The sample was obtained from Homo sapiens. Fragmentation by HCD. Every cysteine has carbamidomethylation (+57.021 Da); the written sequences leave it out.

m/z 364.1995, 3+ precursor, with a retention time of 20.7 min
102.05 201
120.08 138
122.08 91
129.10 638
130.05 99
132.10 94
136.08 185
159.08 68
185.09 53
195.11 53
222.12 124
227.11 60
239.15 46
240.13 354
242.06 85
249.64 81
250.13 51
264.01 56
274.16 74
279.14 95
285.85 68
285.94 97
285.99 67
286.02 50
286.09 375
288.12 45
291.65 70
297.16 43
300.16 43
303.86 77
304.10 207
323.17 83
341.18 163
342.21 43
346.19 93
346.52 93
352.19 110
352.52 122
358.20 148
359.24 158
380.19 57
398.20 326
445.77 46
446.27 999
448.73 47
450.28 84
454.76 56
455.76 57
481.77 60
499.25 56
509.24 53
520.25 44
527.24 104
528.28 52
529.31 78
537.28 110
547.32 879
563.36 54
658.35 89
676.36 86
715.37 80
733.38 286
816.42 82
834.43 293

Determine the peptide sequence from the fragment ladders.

With m/z 364.1995 and charge 3+, the precursor has a neutral mass of 1089.577 Da.

In the y series, reading runs from the C-terminus and begins at water plus a proton (19.018):
y1 132.10: +113.08 = L/I
y3 359.24: +227.14 = a gap that may be A + R, or L/I + N, or Q + V (this step gives no order)
y4 446.27: +87.03 = S
y5 547.32: +101.05 = T
y6 676.36: +129.04 = E
y7 733.38: +57.02 = G
y8 834.43: +101.05 = T
Step from the final y ion to the whole peptide (MH+): 256.15 = a gap that may be K + Q (this step gives no order)

Reading, N- to C-terminus: <gap 256.15>TGETS<gap 227.14>L (unresolved stretches are given as masses). Mass does not tell L from I, so L stands for either.

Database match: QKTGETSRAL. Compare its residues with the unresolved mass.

- QK: calculated 256.154, observed 256.15
- RA: calculated 227.138, observed 227.14
The whole peptide comes to 1089.578 Da, against 1089.577 measured.

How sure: very high, 99%
Marked peaks: {"imm(E)": 102.05, "b2-H2O++": 120.08, "y1+": 132.10, "int TG": 159.08, "b2-H2O+": 239.15, "b2-NH3+": 240.13, "y5++": 274.16, "int TGE": 288.12, "b3-NH3+": 341.18, "y3-NH3+": 342.21, "p-H2O+++": 358.20, "y3+": 359.24, "b4-NH3+": 398.20, "y4+": 446.27, "y9++": 481.77, "b5-NH3+": 527.24, "y5-H2O+": 529.31, "y5+": 547.32, "y6-H2O+": 658.35, "y6+": 676.36, "y7-H2O+": 715.37, "y7+": 733.38, "y8-H2O+": 816.42, "y8+": 834.43}